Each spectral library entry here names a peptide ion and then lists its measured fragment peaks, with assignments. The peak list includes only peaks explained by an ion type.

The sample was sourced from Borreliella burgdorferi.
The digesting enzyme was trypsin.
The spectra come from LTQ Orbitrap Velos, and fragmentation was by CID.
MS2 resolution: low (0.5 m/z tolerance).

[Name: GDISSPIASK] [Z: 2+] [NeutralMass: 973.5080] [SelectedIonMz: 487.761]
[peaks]
286.29 | 19 [b3]
401.86 | 49 [y8++]
459.41 | 15 [y9++]
460.29 | 16 [b5]
478.30 | 85 [precursor-H2O++]
515.37 | 29 [y5]
602.41 | 54 [y6]
689.44 | 100 [y7]
Confidence: high, 99%

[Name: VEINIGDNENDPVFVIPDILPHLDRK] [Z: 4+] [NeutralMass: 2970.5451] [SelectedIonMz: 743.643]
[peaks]
456.36 | 5 [b4]
521.88 | 9 [y13+++]
569.37 | 10 [b5]
587.27 | 77 [y15+++]
602.35 | 26 [y10++]
625.43 | 7 [y16+++]
659.14 | 22 [y11++]
705.33 | 7 [b13++]
708.44 | 32 [y12++]
779.17 | 9 [b14++]
782.20 | 100 [y13++]
802.13 | 40 [y21+++]
828.66 | 11 [b15++]
831.69 | 9 [y14++]
839.75 | 16 [y22+++]
877.77 | 22 [y23+++]
880.27 | 52 [y15++]
915.49 | 6 [y24+++]
994.76 | 12 [y17++]
1213.52 | 14 [b11]
1214.50 | 8 [b11 iso1]
Confidence: high, 99%

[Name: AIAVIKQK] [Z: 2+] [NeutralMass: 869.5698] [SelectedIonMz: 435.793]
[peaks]
157.15 | 27 [a2]
185.08 | 19 [b2]
256.27 | 17 [b3]
275.31 | 5 [y2]
343.95 | 91 [y6++]
355.32 | 14 [b4]
400.32 | 15 [y7++]
403.32 | 15 [y3]
404.41 | 5 [y3 iso1]
427.05 | 22 [precursor-H2O++]
468.31 | 6 [b5]
516.32 | 39 [y4]
517.31 | 9 [y4 iso1]
615.48 | 24 [y5]
616.42 | 7 [y5 iso1]
686.44 | 100 [y6]
687.48 | 25 [y6 iso1]
724.44 | 7 [b7]
Confidence: high, 99%

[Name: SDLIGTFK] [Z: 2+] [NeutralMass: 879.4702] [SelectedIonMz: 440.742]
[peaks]
175.20 | 7 [a2]
203.18 | 20 [b2]
288.34 | 9 [a3]
316.35 | 27 [b3]
339.84 | 10 [y6++]
377.34 | 6 [y3-H2O]
401.34 | 10 [a4]
411.38 | 10 [b4-H2O]
429.30 | 33 [b4]
431.81 | 60 [precursor-H2O++]
434.39 | 9 [y4-H2O]
452.33 | 100 [y4]
565.36 | 61 [y5]
678.45 | 82 [y6]
Confidence: high, 98%